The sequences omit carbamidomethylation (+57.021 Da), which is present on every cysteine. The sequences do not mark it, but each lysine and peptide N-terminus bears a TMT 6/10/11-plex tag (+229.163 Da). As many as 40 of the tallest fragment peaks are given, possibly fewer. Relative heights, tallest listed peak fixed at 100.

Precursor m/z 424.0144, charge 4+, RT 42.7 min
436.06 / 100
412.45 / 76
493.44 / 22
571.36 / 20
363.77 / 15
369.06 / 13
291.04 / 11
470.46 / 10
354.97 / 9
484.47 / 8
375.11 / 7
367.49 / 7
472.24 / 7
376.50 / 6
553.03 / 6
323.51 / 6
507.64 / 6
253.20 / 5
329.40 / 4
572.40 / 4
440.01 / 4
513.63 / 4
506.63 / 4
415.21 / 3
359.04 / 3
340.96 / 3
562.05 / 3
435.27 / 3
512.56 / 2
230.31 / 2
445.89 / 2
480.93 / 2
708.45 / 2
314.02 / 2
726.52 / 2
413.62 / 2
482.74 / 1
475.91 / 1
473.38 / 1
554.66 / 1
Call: ELVHN(+0.98)HKK
Est. probability: 0.98
Modifications: deamidation on N5; Chemical formula: C68[13C]12H132N17[15N]3O19; Theoretical neutral mass: 1692.0291 Da; Mass error: -0.4 ppm; Matched intensity: 63%; Backbone bonds with an ion: 4 of 7; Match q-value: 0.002; From protein: 40S ribosomal protein S6 (PAPYR_10162, A0ABQ8UC79); Location: 207-214; Neutral mass: 1692.028 Da
Fragment ions: y3^2 (436.06); b5^2 (412.45); y4^2 (493.44); b3 (571.36); b4^2 (354.97); b2 (472.24); b3 iso1 (572.40); y5^2 (562.05); b4 (708.45); b2 iso1 (473.38)

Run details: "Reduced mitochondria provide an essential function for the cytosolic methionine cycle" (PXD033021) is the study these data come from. Sample species: Paratrimastix pyriformis. Sample details: material: cells; tmt channels: differential centrifugation subcellular fractions (LOPIT). Enzymatic digestion was performed using trypsin. Instrument = Orbitrap Fusion; fragmentation = CID. MS2 resolution: low (0.5 m/z tolerance).